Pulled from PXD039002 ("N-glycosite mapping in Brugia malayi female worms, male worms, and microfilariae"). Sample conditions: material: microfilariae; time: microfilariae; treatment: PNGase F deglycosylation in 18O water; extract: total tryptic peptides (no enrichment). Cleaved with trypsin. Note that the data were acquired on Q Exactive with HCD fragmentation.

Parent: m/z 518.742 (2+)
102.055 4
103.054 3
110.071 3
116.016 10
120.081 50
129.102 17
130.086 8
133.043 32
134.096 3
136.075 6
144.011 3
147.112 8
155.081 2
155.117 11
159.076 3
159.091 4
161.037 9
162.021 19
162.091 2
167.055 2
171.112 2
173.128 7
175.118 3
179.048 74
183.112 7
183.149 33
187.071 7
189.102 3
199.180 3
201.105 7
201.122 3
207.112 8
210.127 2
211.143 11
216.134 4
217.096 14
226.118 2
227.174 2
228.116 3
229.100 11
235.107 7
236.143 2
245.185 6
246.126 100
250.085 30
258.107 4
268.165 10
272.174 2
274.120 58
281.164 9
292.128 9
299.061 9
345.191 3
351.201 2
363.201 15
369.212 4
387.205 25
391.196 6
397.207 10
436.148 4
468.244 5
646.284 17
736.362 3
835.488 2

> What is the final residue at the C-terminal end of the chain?
Cysteine [C].

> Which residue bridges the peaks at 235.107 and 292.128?
A residue mass of 57.021, that of glycine (G), matches the observed gap of 57.021.

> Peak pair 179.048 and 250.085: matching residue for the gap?
A difference of 71.037 is observed; it matches alanine (A), residue mass 71.037.

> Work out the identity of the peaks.
  179.048 y1 +C(cam)
  250.085 y2 +A
  436.148 y4 +GE
  646.284 y6 +PI
  235.107 b2 +FS
  292.128 b3 +G
  391.196 b4 +V
  161.037 y1-H2O
  217.096 b2-H2O
  274.120 b3-H2O
  207.112 a2
  363.201 a4
  258.107 GEA internal
  268.165 PIG internal
  397.207 PIGE internal
  468.244 PIGEA internal
  102.055 imm(E)
  120.081 imm(F)
  133.043 imm(C(cam))

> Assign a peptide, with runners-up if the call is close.
FSGVPIGEAC(cam) (confidence 99%)

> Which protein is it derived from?
T-complex protein 1 subunit beta (bma-cct-2, A0A0K0IYP3), residues 356 to 365.

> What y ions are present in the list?
y1, y2, y4 and y6.

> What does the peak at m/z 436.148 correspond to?
m/z: 436.148 | Ion: y4 | Description: the last 4 residues (GEAC), charge 1+